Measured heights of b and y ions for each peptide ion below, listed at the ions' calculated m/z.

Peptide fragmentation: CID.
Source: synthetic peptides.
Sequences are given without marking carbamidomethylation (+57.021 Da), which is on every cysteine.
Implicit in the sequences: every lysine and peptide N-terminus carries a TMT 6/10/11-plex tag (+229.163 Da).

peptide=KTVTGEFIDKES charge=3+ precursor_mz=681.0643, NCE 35
	294.218 [43] "b1²⁺"
	344.742 [100] "b2²⁺"
	394.276 [114] "b3²⁺"
	444.800 [114] "b4²⁺"
	473.310 [86] "b5²⁺"
	484.269 [14] "y6²⁺"
	537.832 [657] "b6²⁺"
	548.790 [43] "y7²⁺"
	577.301 [43] "y8²⁺"
	587.428 [100] "b1"
	592.350 [728] "y3"
	611.366 [657] "b7²⁺"
	627.824 [414] "y9²⁺"
	667.908 [271] "b8²⁺"
	688.476 [29] "b2"
	707.377 [314] "y4"
	725.421 [1000] "b9²⁺"
	727.882 [86] "y11²⁺"
	787.544 [114] "b3"
	820.461 [186] "y5"
	888.592 [57] "b4"
	904.050 [14] "b10²⁺"
	967.530 [129] "y6"
	968.572 [86] "b11²⁺"
	1074.656 [57] "b6"
	1096.572 [29] "y7"
	1153.594 [86] "y8"
	1221.724 [43] "b7"
	1254.641 [129] "y9"
	1449.835 [14] "b9"

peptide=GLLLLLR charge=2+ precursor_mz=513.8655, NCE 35
	175.119 [290] "y1"
	287.192 [50] "b1"
	288.203 [50] "y2"
	400.276 [300] "b2"
	401.287 [80] "y3"
	626.444 [580] "b4"
	627.455 [190] "y5"
	739.528 [1000] "b5"
	740.539 [240] "y6"
	852.612 [430] "b6"

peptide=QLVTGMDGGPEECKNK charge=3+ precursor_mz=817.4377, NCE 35
	358.229 [100] "b1"
	376.276 [30] "y1"
	424.292 [10] "y3²⁺"
	471.313 [100] "b2"
	490.319 [30] "y2"
	504.307 [70] "y4²⁺"
	568.829 [80] "y5²⁺"
	570.381 [120] "b3"
	671.429 [50] "b4"
	681.876 [90] "y7²⁺"
	710.387 [70] "y8²⁺"
	728.450 [40] "b5"
	738.898 [1000] "y9²⁺"
	796.411 [70] "y10²⁺"
	847.577 [20] "y3"
	859.491 [30] "b6"
	861.931 [10] "y11²⁺"
	890.442 [100] "y12²⁺"
	940.966 [210] "y13²⁺"
	974.518 [350] "b7"
	980.997 [40] "b14²⁺"
	990.500 [120] "y14²⁺"
	1007.607 [30] "y4"
	1031.539 [20] "b8"
	1038.019 [80] "b15²⁺"
	1047.042 [170] "y15²⁺"
	1088.561 [40] "b9"
	1136.650 [10] "y5"
	1314.656 [20] "b11"
	1443.699 [20] "b12"
	1476.788 [20] "y9"

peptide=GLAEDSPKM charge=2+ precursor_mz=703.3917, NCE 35
	287.192 [90] "b1"
	400.276 [170] "b2"
	471.313 [120] "b3"
	507.316 [40] "y2"
	560.299 [20] "y8²⁺"
	600.355 [200] "b4"
	604.369 [220] "y3"
	628.866 [200] "b8²⁺"
	691.401 [860] "y4"
	715.382 [1000] "b5"
	802.414 [150] "b6"
	806.428 [150] "y5"
	935.471 [90] "y6"
	1006.508 [150] "y7"
	1119.592 [40] "y8"

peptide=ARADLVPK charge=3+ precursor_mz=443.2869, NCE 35
	229.158 [20] "b2²⁺"
	237.168 [70] "y2²⁺"
	264.676 [10] "b3²⁺"
	286.702 [80] "y3²⁺"
	301.207 [10] "b1"
	322.190 [1000] "b4²⁺"
	343.244 [10] "y4²⁺"
	376.276 [110] "y1"
	378.732 [210] "b5²⁺"
	428.266 [370] "b6²⁺"
	473.328 [490] "y2"
	476.793 [30] "b7²⁺"
	514.327 [90] "y7²⁺"
	528.346 [20] "b3"
	572.397 [50] "y3"
	685.481 [160] "y4"
	756.457 [10] "b5"
	855.525 [30] "b6"

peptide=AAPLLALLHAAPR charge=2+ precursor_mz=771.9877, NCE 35
	272.172 [40] "y2"
	301.207 [280] "b1"
	343.209 [100] "y3"
	372.244 [320] "b2"
	414.246 [70] "y4"
	424.759 [10] "y8²⁺"
	469.297 [20] "b3"
	481.301 [20] "y9²⁺"
	551.305 [190] "y5"
	565.368 [210] "b9²⁺"
	582.381 [140] "b4"
	586.369 [60] "y11²⁺"
	600.887 [230] "b10²⁺"
	621.888 [50] "y12²⁺"
	636.406 [540] "b11²⁺"
	664.389 [170] "y6"
	684.932 [280] "b12²⁺"
	695.465 [240] "b5"
	777.473 [60] "y7"
	848.510 [190] "y8"
	879.586 [190] "b7"
	961.594 [150] "y9"
	992.671 [260] "b8"
	1074.678 [50] "y10"
	1129.729 [70] "b9"
	1171.731 [1000] "y11"
	1200.767 [90] "b10"
	1242.768 [260] "y12"
	1271.804 [60] "b11"
	1368.856 [40] "b12"

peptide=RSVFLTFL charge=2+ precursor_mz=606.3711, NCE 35
	279.170 [214] "y2"
	360.224 [143] "b4²⁺"
	380.218 [18] "y3"
	386.271 [54] "b1"
	416.766 [196] "b5²⁺"
	467.290 [1000] "b6²⁺"
	473.303 [18] "b2"
	493.302 [18] "y4"
	540.824 [857] "b7²⁺"
	572.372 [71] "b3"
	719.440 [143] "b4"
	832.524 [322] "b5"
	933.572 [393] "b6"
	1080.640 [71] "b7"

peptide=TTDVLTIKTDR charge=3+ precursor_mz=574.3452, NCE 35
	175.119 [80] "y1"
	331.218 [10] "b1"
	374.729 [10] "y4²⁺"
	391.194 [10] "y3"
	431.271 [20] "y5²⁺"
	432.266 [10] "b2"
	481.795 [20] "y6²⁺"
	538.337 [30] "y7²⁺"
	547.292 [300] "b3"
	587.871 [460] "y8²⁺"
	645.385 [20] "y9²⁺"
	646.361 [90] "b4"
	665.921 [90] "b8²⁺"
	695.909 [60] "y10²⁺"
	716.445 [20] "b9²⁺"
	748.451 [10] "y4"
	759.445 [40] "b5"
	773.958 [1000] "b10²⁺"
	860.493 [20] "b6"
	861.536 [20] "y5"
	962.583 [20] "y6"
	973.577 [10] "b7"
	1390.810 [10] "y10"

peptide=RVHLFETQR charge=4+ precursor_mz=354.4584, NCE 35
	175.119 [125] "y1"
	202.616 [75] "y3²⁺"
	245.832 [50] "b4³⁺"
	294.855 [150] "b5³⁺"
	303.178 [300] "y2"
	311.703 [550] "b3²⁺"
	337.869 [1000] "b6³⁺"
	340.672 [100] "y5²⁺"
	343.854 [50] "y8³⁺"
	368.245 [975] "b4²⁺"
	371.552 [225] "b7³⁺"
	386.271 [50] "b1"
	397.214 [25] "y6²⁺"
	404.225 [375] "y3"
	414.238 [50] "b8³⁺"
	441.779 [500] "b5²⁺"
	506.301 [275] "b6²⁺"
	515.277 [275] "y8²⁺"
	533.268 [175] "y4"
	556.824 [25] "b7²⁺"

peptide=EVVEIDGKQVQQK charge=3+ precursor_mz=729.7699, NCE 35
	359.213 [70] "b1"
	376.276 [120] "y1"
	504.334 [90] "y2"
	608.893 [30] "y6²⁺"
	632.393 [130] "y3"
	637.403 [1000] "y7²⁺"
	664.895 [100] "b8²⁺"
	686.392 [220] "b4"
	694.917 [110] "y8²⁺"
	751.459 [110] "y9²⁺"
	778.458 [140] "b10²⁺"
	799.476 [90] "b5"
	815.980 [20] "y10²⁺"
	842.488 [160] "b11²⁺"
	859.520 [70] "y5"
	906.517 [80] "b12²⁺"
	914.503 [800] "b6"
	971.525 [50] "b7"
	1273.799 [20] "y7"
	1328.783 [10] "b8"
	1388.826 [10] "y8"

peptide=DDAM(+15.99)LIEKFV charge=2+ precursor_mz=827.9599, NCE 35
	345.197 [250] "b1"
	460.224 [1000] "b2"
	622.413 [500] "y3"
	695.886 [750] "b8²⁺"
	751.455 [500] "y4"
	769.420 [1000] "b9²⁺"
	864.539 [250] "y5"
	1033.507 [250] "b7"
	1195.696 [250] "y8"

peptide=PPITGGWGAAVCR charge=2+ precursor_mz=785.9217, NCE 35
	317.160 [20] "y6²⁺"
	327.223 [30] "b1"
	335.150 [70] "y2"
	410.200 [20] "y7²⁺"
	424.276 [50] "b2"
	434.218 [50] "y3"
	505.255 [120] "y4"
	517.745 [10] "y10²⁺"
	537.360 [370] "b3"
	574.287 [40] "y11²⁺"
	576.292 [170] "y5"
	622.814 [60] "y12²⁺"
	633.314 [200] "y6"
	638.407 [270] "b4"
	695.429 [150] "b5"
	752.450 [450] "b6"
	819.393 [90] "y7"
	876.414 [170] "y8"
	933.436 [460] "y9"
	938.530 [340] "b7"
	995.551 [190] "b8"
	1034.484 [540] "y10"
	1066.588 [300] "b9"
	1137.625 [410] "b10"
	1147.568 [110] "y11"
	1236.694 [300] "b11"
	1244.620 [1000] "y12"
	1396.724 [270] "b12"